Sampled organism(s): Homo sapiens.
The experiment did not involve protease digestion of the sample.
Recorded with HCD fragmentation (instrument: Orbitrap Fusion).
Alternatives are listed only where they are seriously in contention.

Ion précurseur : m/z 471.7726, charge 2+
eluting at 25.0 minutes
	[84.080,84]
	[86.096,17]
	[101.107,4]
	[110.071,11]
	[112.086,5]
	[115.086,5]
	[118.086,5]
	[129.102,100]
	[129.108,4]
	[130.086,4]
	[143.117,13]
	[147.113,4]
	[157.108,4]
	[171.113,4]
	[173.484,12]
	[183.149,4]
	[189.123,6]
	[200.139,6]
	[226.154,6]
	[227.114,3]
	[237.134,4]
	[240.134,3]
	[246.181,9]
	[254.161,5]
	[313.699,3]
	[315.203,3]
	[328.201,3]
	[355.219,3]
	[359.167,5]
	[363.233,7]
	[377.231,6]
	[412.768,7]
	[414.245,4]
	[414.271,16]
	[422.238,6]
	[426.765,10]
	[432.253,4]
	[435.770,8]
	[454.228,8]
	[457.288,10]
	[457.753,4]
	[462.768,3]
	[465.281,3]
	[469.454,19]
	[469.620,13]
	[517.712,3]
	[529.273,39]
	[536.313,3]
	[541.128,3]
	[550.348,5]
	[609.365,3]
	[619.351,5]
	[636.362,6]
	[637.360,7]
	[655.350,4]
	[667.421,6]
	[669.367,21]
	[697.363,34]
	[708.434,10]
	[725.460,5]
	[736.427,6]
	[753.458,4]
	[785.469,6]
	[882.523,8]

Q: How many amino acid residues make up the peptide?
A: 9 amino acid residues.

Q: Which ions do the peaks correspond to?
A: imm. K-NH3 at 84.080 | b5+ at 529.273 | b7+ at 697.363 | a7+ at 669.367 | imm. L/I at 86.096 | y4+ at 414.271 | a2+ at 143.117 | y2+ at 246.181 | imm. R-NH3 at 112.086 | y1+ at 118.086 | internal SRD at 359.167 | b2+ at 171.113 | b4+ at 414.245 | imm. K at 101.107 | p-H2O++ at 462.768 | b3-H2O+ at 240.134

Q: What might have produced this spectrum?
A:
- GLSRDPAKV, very strong, 98%

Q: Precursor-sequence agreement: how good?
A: The calculated value is m/z 471.7720, and the resulting error is +1.3 ppm.

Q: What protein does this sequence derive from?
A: Sodium/hydrogen exchanger 1 (SLC9A1, P19634), residues 743 to 751.